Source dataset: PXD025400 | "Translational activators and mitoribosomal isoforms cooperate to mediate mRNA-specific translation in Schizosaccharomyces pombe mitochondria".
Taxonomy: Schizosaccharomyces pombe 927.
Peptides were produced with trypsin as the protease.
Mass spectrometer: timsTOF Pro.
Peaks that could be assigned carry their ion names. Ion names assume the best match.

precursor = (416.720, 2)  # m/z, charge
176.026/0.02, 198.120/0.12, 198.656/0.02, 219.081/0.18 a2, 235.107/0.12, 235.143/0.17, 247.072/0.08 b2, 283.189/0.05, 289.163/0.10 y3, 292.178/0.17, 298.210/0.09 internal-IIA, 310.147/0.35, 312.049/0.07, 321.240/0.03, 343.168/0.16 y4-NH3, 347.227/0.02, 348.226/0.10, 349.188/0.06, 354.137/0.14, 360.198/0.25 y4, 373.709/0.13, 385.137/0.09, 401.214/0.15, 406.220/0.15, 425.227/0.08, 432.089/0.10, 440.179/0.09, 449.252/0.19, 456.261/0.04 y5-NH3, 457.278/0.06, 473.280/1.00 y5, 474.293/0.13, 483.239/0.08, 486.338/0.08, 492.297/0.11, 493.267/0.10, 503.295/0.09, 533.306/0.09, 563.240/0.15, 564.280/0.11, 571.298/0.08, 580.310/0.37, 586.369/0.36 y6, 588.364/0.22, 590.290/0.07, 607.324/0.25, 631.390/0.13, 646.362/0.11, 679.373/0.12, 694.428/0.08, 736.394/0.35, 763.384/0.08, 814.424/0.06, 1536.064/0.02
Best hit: DMIIAGGR
Confidence in the match: 0.99
PTMs: none | Explained intensity: 30% | Backbone bonds with an ion: 4 of 7 | Protein: FAS1 domain-containing protein fsc1 (fsc1, O94439) | Location: 565-572 | Order not fixed by the main ion series: D1-M2, G6-R8